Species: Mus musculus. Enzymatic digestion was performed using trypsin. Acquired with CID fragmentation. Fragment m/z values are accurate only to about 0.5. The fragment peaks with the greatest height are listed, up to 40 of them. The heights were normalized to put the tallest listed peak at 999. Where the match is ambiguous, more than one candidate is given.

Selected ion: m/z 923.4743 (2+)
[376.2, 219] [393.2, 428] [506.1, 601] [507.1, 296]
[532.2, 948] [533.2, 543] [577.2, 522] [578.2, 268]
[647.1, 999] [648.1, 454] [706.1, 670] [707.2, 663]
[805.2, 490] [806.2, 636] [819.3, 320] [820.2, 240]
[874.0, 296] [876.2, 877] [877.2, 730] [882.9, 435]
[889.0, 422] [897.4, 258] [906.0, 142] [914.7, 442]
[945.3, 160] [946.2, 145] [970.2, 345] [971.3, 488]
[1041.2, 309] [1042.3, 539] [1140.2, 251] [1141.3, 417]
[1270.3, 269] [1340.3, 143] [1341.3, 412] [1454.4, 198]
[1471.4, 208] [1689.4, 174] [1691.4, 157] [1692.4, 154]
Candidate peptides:
  (+229.16)-YLAEVAC(+47.98)GDDRK(+229.16), 90%
Modifications: a TMT 6/10/11-plex tag on the N-terminus, trioxidation on C7 and a TMT 6/10/11-plex tag on K12 | Formula: C72[13C]8H130N18[15N]2O27S | Monoisotopic mass: 1844.9344 Da | Explained intensity: 47% | Protein's organism: Mus musculus
Fragment assignments: 647.1 -> y3; 532.2 -> y2; 876.2 -> b6; 706.1 -> b4; 506.1 -> b2; 577.2 -> b3; 805.2 -> b5; 648.1 -> y3 iso1; 914.7 -> precursor-H2O++; 970.2 -> y6; 819.3 -> y5; 1041.2 -> y7; 1140.2 -> y8; 376.2 -> y1; 1340.3 -> y10